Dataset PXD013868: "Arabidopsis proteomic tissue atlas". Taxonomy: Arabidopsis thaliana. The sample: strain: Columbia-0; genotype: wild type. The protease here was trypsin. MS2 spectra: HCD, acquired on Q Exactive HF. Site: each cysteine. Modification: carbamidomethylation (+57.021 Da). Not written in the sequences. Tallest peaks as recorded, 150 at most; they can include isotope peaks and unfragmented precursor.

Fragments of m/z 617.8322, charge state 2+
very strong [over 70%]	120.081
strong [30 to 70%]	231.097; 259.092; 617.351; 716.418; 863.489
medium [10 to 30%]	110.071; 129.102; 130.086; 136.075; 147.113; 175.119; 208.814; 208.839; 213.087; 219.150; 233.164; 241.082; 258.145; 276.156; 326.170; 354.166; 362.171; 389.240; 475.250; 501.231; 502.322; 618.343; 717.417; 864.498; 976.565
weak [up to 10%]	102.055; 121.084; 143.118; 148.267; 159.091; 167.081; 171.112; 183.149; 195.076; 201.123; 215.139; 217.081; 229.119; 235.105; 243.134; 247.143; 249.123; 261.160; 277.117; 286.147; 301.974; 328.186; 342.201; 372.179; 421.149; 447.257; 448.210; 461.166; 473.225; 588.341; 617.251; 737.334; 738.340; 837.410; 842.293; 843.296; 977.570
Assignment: EEIFVDIIEK
Probability: 99%
Alternative assignments: none in contention
Modifications: none | Molecular formula: C57H91N11O19 | Monoisotopic mass: 1233.6493 Da | Precursor error: +0.5 ppm | Intensity explained: 70% | Source protein: AP-4 complex subunit mu (AP4M, Q9SB50) | Protein positions: 185-194 | Organism: Arabidopsis thaliana | Precursor neutral mass: 1233.650 Da
Annotated peaks: y1 +K at 147.113 | y2 +E at 276.156 | y3 +I at 389.240 | y4 +I at 502.322 | y6 +VD at 716.418 | y7 +F at 863.489 | y8 +I at 976.565 | b2 +EE at 259.092 | b3 +I at 372.179 | y1-18 at 129.102 | y1-17 at 130.086 | y2-18 at 258.145 | b2-18 at 241.082 | b3-18 at 354.166 | b4-18 at 501.231 | a1 at 102.055 | a2 at 231.097 | int DI-28 at 201.123 | int EI-28 at 215.139 | int FV-28 at 219.150 | int DI at 229.119 | int IF-28 at 233.164 | int EI at 243.134 | int FV at 247.143 | int IF at 261.160 | int VDI at 328.186 | int DII at 342.201 | int FVD at 362.171 | F immonium at 120.081 | F immonium isotope at 121.084 | y6 isotope at 717.417 | y7 isotope at 864.498 | y8 isotope at 977.570